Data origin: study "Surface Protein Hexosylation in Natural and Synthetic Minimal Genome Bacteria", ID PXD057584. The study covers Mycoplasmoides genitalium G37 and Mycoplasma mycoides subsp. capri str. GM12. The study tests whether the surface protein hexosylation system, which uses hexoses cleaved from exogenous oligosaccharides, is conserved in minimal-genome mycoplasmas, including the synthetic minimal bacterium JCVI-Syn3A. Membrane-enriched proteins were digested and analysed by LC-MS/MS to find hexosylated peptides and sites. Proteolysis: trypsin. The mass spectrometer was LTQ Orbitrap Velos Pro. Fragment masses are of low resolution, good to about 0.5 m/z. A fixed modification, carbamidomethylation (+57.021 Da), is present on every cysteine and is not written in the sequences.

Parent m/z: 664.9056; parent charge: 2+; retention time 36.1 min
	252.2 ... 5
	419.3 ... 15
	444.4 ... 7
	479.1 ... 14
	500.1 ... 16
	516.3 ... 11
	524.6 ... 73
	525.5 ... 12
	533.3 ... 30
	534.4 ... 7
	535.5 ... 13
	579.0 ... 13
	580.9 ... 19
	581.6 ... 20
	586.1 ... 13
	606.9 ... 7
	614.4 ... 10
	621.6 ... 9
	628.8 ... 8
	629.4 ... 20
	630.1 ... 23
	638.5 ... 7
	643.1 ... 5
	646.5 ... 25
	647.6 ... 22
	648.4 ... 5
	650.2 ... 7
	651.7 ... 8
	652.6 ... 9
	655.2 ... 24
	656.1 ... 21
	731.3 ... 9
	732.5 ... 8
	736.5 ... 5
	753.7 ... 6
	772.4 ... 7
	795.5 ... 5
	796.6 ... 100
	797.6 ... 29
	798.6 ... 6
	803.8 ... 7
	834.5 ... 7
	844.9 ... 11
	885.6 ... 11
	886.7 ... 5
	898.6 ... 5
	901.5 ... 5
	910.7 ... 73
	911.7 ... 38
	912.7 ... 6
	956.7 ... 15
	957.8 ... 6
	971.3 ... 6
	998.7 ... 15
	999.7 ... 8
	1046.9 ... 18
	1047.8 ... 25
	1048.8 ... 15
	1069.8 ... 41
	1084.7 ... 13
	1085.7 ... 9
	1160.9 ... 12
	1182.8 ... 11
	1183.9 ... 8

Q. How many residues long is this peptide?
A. Its length is 13 residues.

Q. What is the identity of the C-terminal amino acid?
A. K = lysine.

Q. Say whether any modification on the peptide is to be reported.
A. None.

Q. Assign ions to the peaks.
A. 444.4 -> y(4), 796.6 -> y(8), 910.7 -> y(9) +N, 1047.8 -> y(10) +H, 524.6 -> y(10) 2+, 1160.9 -> y(11) +L, 580.9 -> y(11) 2+, 629.4 -> y(12) 2+ +P, 419.3 -> b(4), 533.3 -> b(5) +N, 772.4 -> b(8) +PAA, 885.6 -> b(9) +I, 998.7 -> b(10) +I, 500.1 -> b(10) 2+, 1069.8 -> b(11) +A, 535.5 -> b(11) 2+, 1182.8 -> b(12) +I, 516.3 -> b(5)-NH3, 534.4 -> b(5) iso1, 797.6 -> y(8) iso1, 886.7 -> b(9) iso1, 911.7 -> y(9) iso1, 999.7 -> b(10) iso1, 1048.8 -> y(10) iso1, 1183.9 -> b(12) iso1

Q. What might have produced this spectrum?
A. APLHNPAAIIAIK (0.99)

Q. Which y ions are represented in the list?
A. y4, y8, y9, y10, y11 and y12.

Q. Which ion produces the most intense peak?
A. m/z 796.6 corresponds to y(8), i.e. the last 8 residues (PAAIIAIK), charge 1+.

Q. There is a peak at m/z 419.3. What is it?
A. The peak at m/z 419.3 belongs to b(4), i.e. the first 4 residues (APLH), charge 1+.